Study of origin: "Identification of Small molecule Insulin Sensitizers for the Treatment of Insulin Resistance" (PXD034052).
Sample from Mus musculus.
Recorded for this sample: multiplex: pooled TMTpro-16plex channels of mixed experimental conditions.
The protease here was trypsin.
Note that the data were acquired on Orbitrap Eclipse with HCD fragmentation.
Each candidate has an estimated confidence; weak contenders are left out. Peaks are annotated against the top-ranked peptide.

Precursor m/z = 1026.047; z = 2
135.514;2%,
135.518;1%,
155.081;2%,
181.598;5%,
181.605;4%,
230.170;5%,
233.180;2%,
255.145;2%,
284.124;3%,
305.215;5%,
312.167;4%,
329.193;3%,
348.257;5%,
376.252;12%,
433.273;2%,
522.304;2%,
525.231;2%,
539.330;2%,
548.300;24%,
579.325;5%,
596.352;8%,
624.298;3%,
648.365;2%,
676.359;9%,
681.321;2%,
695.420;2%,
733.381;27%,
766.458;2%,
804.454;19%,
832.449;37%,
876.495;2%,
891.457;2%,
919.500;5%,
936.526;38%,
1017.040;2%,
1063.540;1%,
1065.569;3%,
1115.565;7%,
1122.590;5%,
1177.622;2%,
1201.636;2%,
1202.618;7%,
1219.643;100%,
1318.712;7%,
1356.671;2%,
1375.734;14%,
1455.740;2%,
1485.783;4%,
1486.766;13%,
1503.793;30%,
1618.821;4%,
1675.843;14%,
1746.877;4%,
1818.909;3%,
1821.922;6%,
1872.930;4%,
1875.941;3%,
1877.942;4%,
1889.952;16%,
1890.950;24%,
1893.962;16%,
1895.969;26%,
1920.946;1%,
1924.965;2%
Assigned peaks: 329.193: y3+, 539.330: y5+, 596.352: y6+, 695.420: y7+, 766.458: y8+, 936.526: y10+, 1065.569: y11+, 1122.590: y12+, 1219.643: y13+, 1318.712: y14+, 1375.734: y15+, 1503.793: y16+, 1618.821: y17+, 1675.843: y18+, 376.252: b1+, 433.273: b2+, 548.300: b3+, 676.359: b4+, 733.381: b5+, 832.449: b6+, 1115.565: b9+, 1356.671: b12+, 1455.740: b13+, 255.145: y2-NH3+, 312.167: y3-NH3+, 522.304: y5-NH3+, 579.325: y6-NH3+, 919.500: y10-NH3+, 1201.636: y13-H2O+, 1202.618: y13-NH3+, 1485.783: y16-H2O+, 1486.766: y16-NH3+, 348.257: a1+, 648.365: a4+, 804.454: a6+, 1017.040: p-H2O++, 155.081: int(PG), 284.124: int(PGE), 525.231: int(PGEP[+15.9949]GA), 305.215: intact tag
Interpretation: [+304.2071]-AGDQGVPGEP[+15.9949]GAVGPLGPR [75%] / none of these [25%]